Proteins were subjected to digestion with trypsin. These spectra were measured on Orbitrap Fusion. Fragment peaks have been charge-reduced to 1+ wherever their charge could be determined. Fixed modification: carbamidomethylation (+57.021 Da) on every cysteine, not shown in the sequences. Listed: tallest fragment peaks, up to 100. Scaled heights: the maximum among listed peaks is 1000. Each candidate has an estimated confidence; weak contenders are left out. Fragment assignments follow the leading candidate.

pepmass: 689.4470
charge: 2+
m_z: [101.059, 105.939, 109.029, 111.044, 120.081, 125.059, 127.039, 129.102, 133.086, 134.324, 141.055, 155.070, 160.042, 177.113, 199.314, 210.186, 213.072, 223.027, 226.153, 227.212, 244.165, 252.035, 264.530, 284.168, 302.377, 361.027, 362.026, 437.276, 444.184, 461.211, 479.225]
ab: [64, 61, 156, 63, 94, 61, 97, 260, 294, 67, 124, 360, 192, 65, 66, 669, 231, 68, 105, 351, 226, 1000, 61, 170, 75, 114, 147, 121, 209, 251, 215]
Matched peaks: 129.102 is y1-H2O, 244.165 is y2, 437.276 is b4, 226.153 is y2-H2O, 120.081 is F immonium
First choice: [Gln->pyro-Glu]-QLVIFLKPVLPK
Confidence: 0.60
Observed mass: 1376.879 Da